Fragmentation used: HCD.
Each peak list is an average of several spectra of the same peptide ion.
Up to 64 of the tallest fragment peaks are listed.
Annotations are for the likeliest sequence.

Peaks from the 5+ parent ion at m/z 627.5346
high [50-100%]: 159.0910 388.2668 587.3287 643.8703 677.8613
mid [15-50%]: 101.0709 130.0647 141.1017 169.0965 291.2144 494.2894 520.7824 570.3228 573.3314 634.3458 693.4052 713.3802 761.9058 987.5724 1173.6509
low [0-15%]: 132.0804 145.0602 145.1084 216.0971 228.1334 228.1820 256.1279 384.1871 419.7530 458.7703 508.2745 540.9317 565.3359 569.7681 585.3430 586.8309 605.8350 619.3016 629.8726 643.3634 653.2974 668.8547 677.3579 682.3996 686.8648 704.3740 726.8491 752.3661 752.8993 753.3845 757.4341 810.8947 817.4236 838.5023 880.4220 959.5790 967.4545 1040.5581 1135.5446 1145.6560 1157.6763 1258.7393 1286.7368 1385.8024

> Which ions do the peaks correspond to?
291.21 y1, 388.27 y2, 569.77 y9²⁺, 619.30 y10²⁺, 726.85 y13²⁺, 810.89 y15²⁺, 540.93 y15³⁺, 458.77 b6²⁺, 987.57 b7, 494.29 b7²⁺, 1173.65 b8, 587.33 b8²⁺, 1286.74 b9, 643.87 b9²⁺, 1385.80 b10, 693.41 b10²⁺, 757.43 b11²⁺, 585.34 y5-H3PO4, 682.40 y6-H3PO4, 838.50 y7-H3PO4, 419.75 y7-H3PO4²⁺, 1040.56 y9-H3PO4, 520.78 y9-H3PO4²⁺, 605.84 y11-H3PO4²⁺, 634.35 y12-H3PO4²⁺, 677.86 y13-H3PO4²⁺, 713.38 y14-H3PO4²⁺, 761.91 y15-H3PO4²⁺, 959.58 a7, 1145.66 a8, 1258.74 a9, 141.10 internal-PA-CO, 145.06 internal-SG, 169.10 internal-PA, 216.10 internal-ASG, 228.13 internal-VQ, 256.13 internal-PAS, 384.19 internal-QPAS, 101.07 immonium Q, 159.09 immonium W, 145.11 intact tag

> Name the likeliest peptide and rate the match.
1. [iTRAQ4plex]-LIRPEYAWIVQPASGAVSDRPGAS[Phospho]PK[iTRAQ4plex] | very high